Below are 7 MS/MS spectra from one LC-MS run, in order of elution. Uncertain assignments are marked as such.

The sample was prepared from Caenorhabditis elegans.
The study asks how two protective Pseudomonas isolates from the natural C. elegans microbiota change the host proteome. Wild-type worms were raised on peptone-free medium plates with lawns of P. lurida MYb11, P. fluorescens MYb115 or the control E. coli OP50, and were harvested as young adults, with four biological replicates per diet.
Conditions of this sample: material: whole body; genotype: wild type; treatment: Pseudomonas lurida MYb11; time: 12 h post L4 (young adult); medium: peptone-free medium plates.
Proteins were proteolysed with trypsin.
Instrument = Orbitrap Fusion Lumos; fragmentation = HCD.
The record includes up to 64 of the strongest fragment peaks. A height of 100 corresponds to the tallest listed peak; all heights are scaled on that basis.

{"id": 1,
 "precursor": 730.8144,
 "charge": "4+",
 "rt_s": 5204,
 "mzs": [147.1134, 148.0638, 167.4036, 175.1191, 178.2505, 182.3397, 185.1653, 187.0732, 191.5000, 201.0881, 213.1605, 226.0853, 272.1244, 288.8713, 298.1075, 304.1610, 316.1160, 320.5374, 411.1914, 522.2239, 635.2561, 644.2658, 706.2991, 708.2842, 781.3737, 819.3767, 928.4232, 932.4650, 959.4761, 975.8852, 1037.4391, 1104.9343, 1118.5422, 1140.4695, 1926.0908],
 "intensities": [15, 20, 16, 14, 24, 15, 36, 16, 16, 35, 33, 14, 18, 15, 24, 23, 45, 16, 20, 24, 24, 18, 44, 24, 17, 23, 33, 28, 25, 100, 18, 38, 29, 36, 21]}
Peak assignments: y1 = 175.1191, int(IV-CO) = 185.1653, b2 = 187.0732, int(AE) = 201.0881, int(IV) = 213.1605, b3-H2O = 298.1075, y2 = 304.1610, b3 = 316.1160, b4-H2O = 411.1914, y9 2+ = 522.2239, y11-H2O 2+ = 635.2561, y11 2+ = 644.2658, y13 2+ = 708.2842, y8 = 928.4232, y18 2+ = 975.8852, y21 2+ = 1104.9343, y22 2+ = 1140.4695
Proposed peptide: EGEIVLAGSNPSAEEGAEDDGSDEHVER + a sodium ion in place of a proton (+21.982 Da) (site open) (prob. 0.40)

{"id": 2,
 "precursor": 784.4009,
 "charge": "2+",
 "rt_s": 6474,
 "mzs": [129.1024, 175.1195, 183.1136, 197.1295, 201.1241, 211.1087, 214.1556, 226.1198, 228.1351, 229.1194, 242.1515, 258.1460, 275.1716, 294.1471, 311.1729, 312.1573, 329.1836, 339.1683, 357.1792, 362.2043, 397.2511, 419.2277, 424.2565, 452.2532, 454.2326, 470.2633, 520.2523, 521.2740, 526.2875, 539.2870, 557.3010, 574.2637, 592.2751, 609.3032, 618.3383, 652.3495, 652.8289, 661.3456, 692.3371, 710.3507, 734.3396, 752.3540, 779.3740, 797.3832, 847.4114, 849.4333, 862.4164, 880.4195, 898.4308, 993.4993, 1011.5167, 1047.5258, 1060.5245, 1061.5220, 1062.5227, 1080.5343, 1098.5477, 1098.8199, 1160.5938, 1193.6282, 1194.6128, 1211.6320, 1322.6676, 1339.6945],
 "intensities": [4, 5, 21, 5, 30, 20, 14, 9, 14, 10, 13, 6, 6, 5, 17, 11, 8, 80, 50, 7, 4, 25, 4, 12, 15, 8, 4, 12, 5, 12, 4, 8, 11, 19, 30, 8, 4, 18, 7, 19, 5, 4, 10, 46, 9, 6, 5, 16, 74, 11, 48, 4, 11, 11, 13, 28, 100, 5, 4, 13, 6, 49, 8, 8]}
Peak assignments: y1-H2O = 129.1024, a2 = 201.1241, b2-H2O = 211.1087, int(QL-CO) = 214.1556, int(VQ) = 228.1351, b2 = 229.1194, int(QL) = 242.1515, y2-NH3 = 258.1460, y2 = 275.1716, a3 = 329.1836, b3-H2O = 339.1683, b3 = 357.1792, y3 = 362.2043, y4 = 419.2277, b4-H2O = 452.2532, b4 = 470.2633, b5-H2O = 539.2870, b5 = 557.3010, y5-NH3 = 592.2751, y5 = 609.3032, y12-H2O 2+ = 661.3456, y6-H2O = 692.3371, y6 = 710.3507, y7-H2O = 779.3740, y7 = 797.3832, y8-H2O = 880.4195, y8 = 898.4308, y9-H2O = 993.4993, y9 = 1011.5167, y10-H2O = 1080.5343, y10 = 1098.5477, y11-H2O = 1193.6282, y11-NH3 = 1194.6128, y11 = 1211.6320, y12-NH3 = 1322.6676, y12 = 1339.6945
Proposed peptide: EVQLSLTSTW[Trp->Kynurenin]GSQK (prob. 0.90)

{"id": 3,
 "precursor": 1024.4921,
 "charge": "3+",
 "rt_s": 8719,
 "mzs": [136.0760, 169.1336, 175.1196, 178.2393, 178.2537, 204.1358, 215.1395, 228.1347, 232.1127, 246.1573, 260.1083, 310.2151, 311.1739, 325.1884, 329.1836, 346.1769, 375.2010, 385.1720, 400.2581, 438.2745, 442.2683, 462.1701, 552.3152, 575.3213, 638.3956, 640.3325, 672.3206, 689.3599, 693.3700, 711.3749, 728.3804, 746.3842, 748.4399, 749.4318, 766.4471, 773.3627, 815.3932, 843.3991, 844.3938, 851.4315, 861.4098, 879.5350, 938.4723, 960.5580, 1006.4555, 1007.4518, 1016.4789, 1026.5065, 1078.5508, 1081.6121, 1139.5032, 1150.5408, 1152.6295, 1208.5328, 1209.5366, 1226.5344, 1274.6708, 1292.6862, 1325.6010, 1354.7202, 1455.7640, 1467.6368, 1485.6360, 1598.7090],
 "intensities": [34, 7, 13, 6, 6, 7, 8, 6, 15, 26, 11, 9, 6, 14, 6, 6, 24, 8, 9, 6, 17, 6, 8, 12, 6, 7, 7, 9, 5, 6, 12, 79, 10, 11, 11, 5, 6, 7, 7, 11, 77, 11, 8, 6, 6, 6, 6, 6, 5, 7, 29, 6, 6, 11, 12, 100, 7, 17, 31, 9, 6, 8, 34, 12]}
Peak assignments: imm. Y = 136.0760, y1 = 175.1196, b2 = 215.1395, int(IN) = 228.1347, int(C[Carbamidomethyl]V-CO) = 232.1127, y2 = 246.1573, int(C[Carbamidomethyl]V) = 260.1083, b3-H2O = 310.2151, int(NPV) = 311.1739, int(INP) = 325.1884, int(TIN) = 329.1836, y3 = 375.2010, int(PVQL) = 438.2745, b4 = 442.2683, int(C[Carbamidomethyl]VSD) = 462.1701, y5 = 575.3213, b6 = 638.3956, int(PVQLSD) = 640.3325, y6 = 689.3599, y7-H2O = 728.3804, y7 = 746.3842, b7-H2O = 748.4399, b7 = 766.4471, y8-H2O = 843.3991, y8 = 861.4098, b8 = 879.5350, y9-H2O = 1006.4555, y9-NH3 = 1007.4518, y10 = 1139.5032, b11 = 1152.6295, y11-H2O = 1208.5328, y11-H2O iso1 = 1209.5366, y11 = 1226.5344, b13-H2O = 1292.6862, y12 = 1325.6010, b14-H2O = 1455.7640, y13-H2O = 1467.6368, y13 = 1485.6360, y14 = 1598.7090
Proposed peptide: LTINPVQLSDAGTYIC[Carbamidomethyl]VSDYN[Deamidated]GNTVEAR (prob. 0.99)

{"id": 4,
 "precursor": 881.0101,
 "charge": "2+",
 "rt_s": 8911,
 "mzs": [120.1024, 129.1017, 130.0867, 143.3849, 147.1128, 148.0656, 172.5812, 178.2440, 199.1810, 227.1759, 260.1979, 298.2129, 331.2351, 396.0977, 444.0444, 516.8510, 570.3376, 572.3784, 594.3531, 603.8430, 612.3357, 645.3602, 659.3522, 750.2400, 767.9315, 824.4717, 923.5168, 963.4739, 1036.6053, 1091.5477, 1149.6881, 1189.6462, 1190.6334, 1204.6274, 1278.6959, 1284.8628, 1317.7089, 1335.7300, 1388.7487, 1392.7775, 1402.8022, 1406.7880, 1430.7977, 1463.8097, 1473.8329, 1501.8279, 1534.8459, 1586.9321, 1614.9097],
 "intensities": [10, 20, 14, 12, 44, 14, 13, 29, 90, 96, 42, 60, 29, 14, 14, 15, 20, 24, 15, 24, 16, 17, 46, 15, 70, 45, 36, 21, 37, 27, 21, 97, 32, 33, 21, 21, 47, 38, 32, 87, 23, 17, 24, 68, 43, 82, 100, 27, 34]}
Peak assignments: y1-H2O = 129.1017, y1-NH3 = 130.0867, y1 = 147.1128, a2 = 199.1810, b2 = 227.1759, y2 = 260.1979, b3 = 298.2129, y3 = 331.2351, y5 = 572.3784, b7 = 612.3357, y15 2+ = 767.9315, y16 2+ = 824.4717, y8 = 923.5168, y9 = 1036.6053, y10 = 1149.6881, b12 = 1189.6462, b13 = 1317.7089, y13 = 1392.7775, a14 = 1402.8022, b14 = 1430.7977, y14 = 1463.8097, a15 = 1473.8329, b15 = 1501.8279, y15 = 1534.8459, b16 = 1614.9097
Proposed peptide: ILAAGGEIITLDQLALK with a sodium ion in place of a proton (+21.982 Da); the site is not settled (prob. 0.90)

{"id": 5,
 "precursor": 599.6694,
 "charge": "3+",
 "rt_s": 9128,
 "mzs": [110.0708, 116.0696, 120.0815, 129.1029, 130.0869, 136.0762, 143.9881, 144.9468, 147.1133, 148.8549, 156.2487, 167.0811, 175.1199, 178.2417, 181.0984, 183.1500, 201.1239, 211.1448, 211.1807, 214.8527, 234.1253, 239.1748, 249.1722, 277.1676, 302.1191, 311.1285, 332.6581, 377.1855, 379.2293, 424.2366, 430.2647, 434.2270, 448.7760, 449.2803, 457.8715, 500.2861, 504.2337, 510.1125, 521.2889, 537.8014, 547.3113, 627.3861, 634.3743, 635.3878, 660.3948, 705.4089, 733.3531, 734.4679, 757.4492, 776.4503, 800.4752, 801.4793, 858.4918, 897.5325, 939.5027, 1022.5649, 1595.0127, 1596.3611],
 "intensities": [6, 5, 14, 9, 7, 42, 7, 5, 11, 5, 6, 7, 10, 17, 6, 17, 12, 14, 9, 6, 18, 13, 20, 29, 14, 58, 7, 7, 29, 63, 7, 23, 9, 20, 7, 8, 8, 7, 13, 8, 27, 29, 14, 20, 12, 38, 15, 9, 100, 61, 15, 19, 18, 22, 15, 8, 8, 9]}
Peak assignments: imm. H = 110.0708, imm. F = 120.0815, y1-H2O = 129.1029, y1-NH3 = 130.0869, imm. Y = 136.0762, y1 = 147.1133, int(PL-CO) = 183.1500, int(IS) = 201.1239, int(PL) = 211.1448, a2 = 249.1722, b2 = 277.1676, y7 2+ = 379.2293, b3 = 424.2366, y4 = 434.2270, b4 = 521.2889, y10-H2O 2+ = 537.8014, y5 = 547.3113, b5 = 634.3743, y6 = 660.3948, b6 = 705.4089, y7 = 757.4492, b7 = 776.4503, y8 = 858.4918
Proposed peptide: [Delta:H(2)C(2)]-IHFPLAAYTPLISAEK (prob. 0.85)

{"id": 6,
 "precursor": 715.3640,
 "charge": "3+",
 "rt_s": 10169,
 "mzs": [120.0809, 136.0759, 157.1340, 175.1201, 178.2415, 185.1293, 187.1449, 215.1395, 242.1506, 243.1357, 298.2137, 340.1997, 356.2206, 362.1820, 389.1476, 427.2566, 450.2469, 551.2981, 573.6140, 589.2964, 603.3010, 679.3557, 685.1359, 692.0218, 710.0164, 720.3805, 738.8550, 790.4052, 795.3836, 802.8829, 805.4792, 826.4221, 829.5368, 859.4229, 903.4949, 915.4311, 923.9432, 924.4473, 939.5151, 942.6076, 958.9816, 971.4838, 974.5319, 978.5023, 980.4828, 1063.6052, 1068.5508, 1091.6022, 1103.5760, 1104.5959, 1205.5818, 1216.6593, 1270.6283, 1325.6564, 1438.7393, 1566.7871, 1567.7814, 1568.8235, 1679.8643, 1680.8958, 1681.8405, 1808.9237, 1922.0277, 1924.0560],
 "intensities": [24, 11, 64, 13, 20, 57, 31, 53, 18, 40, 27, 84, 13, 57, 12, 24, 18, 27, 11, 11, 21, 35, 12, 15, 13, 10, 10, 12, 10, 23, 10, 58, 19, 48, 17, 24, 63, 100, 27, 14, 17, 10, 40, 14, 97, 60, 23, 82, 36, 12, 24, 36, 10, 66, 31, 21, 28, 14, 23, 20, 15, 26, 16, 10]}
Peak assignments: imm. F = 120.0809, a2 = 157.1340, y1 = 175.1201, b2 = 185.1293, int(EL-CO) = 215.1395, int(LQ) = 242.1506, int(EL) = 243.1357, b3 = 298.2137, y3 = 450.2469, y4 = 551.2981, y5 = 679.3557, y6 = 826.4221, y15-NH3 2+ = 915.4311, y15 2+ = 923.9432, y15 2+ iso1 = 924.4473, y7 = 939.5151, y16-H2O 2+ = 971.4838, y16 2+ = 980.4828, y8 = 1068.5508, b11 = 1205.5818, y11 = 1325.6564, y12 = 1438.7393, y13 = 1566.7871, y13 iso1 = 1567.7814, y14 = 1679.8643
Proposed peptide: ALLELQLGAEELFQTFQR + a potassium ion in place of a proton (+37.956 Da) (site open) (prob. 0.90)

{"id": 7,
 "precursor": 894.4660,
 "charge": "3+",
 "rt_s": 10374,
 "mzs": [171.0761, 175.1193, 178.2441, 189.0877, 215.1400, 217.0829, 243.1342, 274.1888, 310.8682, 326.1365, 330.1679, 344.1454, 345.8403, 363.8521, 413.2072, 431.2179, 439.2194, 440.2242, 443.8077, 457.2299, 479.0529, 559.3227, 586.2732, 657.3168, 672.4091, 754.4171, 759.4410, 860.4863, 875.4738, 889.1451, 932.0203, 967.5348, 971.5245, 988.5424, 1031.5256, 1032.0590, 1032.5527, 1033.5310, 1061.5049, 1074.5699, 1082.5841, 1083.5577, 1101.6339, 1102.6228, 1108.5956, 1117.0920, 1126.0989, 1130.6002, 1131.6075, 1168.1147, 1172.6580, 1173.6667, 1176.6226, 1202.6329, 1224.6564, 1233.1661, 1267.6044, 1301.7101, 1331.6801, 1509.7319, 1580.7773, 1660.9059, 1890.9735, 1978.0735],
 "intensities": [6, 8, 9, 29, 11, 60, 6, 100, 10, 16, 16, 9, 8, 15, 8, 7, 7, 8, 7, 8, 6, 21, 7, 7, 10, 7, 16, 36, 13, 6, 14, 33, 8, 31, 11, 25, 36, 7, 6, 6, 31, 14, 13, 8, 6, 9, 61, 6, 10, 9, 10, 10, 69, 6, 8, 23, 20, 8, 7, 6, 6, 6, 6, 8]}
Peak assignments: no ion series assigned
Proposed peptide: no peptide assigned